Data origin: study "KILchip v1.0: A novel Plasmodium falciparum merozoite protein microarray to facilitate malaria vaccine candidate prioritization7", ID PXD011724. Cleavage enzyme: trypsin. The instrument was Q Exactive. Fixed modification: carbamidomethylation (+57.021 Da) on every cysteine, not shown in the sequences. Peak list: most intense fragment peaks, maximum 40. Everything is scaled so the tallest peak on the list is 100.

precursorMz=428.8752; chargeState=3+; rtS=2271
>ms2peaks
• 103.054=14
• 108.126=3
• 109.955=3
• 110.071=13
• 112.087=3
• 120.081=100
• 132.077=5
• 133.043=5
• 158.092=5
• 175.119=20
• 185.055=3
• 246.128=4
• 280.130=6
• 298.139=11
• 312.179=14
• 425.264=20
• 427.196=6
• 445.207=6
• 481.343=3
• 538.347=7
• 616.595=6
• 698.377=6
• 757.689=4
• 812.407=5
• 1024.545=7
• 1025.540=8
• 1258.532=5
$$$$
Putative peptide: DPTCLCLLHR
ID confidence: 0.90
Lower-ranked matches: none
Calculated monoisotopic mass: 1283.6115 Da
Cleavages seen: 5 of 9
Observed mass: 1283.604 Da
Peak annotations:
* 110.07 = H immonium
* 112.09 = R-17 immonium
* 133.04 = C(cam) immonium
* 158.09 = y1-17
* 175.12 = y1
* 312.18 = y2
* 425.26 = y3
* 538.35 = y4
* 698.38 = y5